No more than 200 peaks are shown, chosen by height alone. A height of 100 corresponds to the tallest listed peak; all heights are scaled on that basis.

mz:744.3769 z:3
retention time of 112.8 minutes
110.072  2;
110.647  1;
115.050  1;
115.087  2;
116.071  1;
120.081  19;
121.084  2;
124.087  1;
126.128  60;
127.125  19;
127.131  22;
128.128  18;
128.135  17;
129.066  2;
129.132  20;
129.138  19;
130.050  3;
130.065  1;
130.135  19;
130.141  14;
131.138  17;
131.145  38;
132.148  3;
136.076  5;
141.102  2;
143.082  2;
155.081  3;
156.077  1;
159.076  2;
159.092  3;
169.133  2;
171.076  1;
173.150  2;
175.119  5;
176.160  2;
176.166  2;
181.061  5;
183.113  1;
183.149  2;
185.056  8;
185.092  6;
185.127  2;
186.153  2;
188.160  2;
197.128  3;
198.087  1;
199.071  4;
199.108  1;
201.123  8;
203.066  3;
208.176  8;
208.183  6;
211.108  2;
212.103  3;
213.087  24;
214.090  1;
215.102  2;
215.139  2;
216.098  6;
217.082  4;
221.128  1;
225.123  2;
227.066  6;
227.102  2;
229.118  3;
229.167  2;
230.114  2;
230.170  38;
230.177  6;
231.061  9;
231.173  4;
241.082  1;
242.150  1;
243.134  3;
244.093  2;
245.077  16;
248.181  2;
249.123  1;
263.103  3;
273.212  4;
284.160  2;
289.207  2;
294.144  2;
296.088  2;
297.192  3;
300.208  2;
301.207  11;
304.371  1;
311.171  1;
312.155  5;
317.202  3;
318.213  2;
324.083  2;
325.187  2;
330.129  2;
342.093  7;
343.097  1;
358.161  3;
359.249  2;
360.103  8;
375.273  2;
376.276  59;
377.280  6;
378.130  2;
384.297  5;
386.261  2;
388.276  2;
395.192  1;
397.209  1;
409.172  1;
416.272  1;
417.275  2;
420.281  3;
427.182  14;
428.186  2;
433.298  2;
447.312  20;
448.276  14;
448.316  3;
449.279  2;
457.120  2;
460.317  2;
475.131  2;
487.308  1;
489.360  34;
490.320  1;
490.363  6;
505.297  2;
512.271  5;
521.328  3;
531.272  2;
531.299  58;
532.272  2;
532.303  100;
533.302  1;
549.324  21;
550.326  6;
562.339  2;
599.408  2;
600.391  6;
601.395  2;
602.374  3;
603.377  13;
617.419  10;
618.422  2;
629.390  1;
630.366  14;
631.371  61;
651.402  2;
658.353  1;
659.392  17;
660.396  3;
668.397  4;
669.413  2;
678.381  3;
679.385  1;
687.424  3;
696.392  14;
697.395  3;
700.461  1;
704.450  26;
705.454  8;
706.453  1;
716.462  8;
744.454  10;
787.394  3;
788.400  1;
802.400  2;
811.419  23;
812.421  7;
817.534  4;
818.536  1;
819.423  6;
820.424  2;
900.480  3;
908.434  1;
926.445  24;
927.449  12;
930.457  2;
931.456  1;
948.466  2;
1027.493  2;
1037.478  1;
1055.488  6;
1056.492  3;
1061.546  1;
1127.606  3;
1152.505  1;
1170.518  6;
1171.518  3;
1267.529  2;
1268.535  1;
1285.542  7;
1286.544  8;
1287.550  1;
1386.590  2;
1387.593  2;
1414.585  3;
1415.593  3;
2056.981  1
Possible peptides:
1. [TMT6plex]-AFTFDDEDDELSQLK[TMT6plex], secure
Modified residues: a TMT 6/10/11-plex tag on the N-terminus and a TMT 6/10/11-plex tag on K15; Calculated monoisotopic mass: 2230.1047 Da; Error: +1.9 ppm; Share of listed intensity explained: 53%; Cleavages seen: 14 of 14; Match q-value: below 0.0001; Protein match: Spermatogenesis-defective protein 39 homolog (VIPAS39, Q9H9C1); Position in protein: 19-33; Protein's organism: Homo sapiens
Peak identities: 120.081: immonium F, 121.084: immonium F M+1, 126.128: tag reporter, 127.125: tag reporter, 127.131: tag reporter, 128.128: tag reporter, 128.135: tag reporter, 129.132: tag reporter, 129.138: tag reporter, 130.135: tag reporter, 130.141: tag reporter, 131.138: tag reporter, 131.145: tag reporter, 132.148: tag reporter M+1, 230.170: cleaved tag, 231.173: cleaved tag M+1, 273.212: a1, 301.207: b1, 342.093: internal DDE-H2O, 343.097: internal DDE-H2O M+1, 358.161: internal DEL, 359.249: y1-NH3, 360.103: internal DDE, 376.276: y1, 377.280: y1 M+1, 378.130: internal FDD, 420.281: a2, 448.276: b2, 449.279: b2 M+1, 475.131: internal DDED, 489.360: y2, 490.363: y2 M+1, 521.328: a3, 549.324: b3, 550.326: b3 M+1, 599.408: y3-H2O, 600.391: y3-NH3, 601.395: y3-NH3 M+1, 617.419: y3, 618.422: y3 M+1, 668.397: a4, 678.381: b4-H2O, 679.385: b4-H2O M+1, 687.424: y4-NH3, 696.392: b4, 697.395: b4 M+1, 704.450: y4, 705.454: y4 M+1, 706.453: y4 M+2, 811.419: b5, 812.421: b5 M+1, 817.534: y5, 818.536: y5 M+1, 908.434: b6-H2O, 926.445: b6, 927.449: b6 M+1, 1027.493: a7, 1037.478: b7-H2O, 1055.488: b7, 1056.492: b7 M+1, 1152.505: b8-H2O, 1170.518: b8, 1171.518: b8 M+1, 1267.529: b9-H2O, 1268.535: b9-H2O M+1, 1285.542: b9, 1286.544: b9 M+1, 1287.550: b9 M+2, 1386.590: a10, 1387.593: a10 M+1, 1414.585: b10, 1415.593: b10 M+1

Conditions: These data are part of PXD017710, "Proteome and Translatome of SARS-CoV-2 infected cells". Organism of origin: Homo sapiens. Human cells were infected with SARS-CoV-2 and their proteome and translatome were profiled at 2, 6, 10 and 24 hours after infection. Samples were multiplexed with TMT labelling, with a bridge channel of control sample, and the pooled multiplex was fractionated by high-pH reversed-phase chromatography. The sample: run type: fraction series; material: cells; fraction: 2. Digestion of the proteins employed trypsin. Fragmentation by HCD; spectra measured on Q Exactive HF.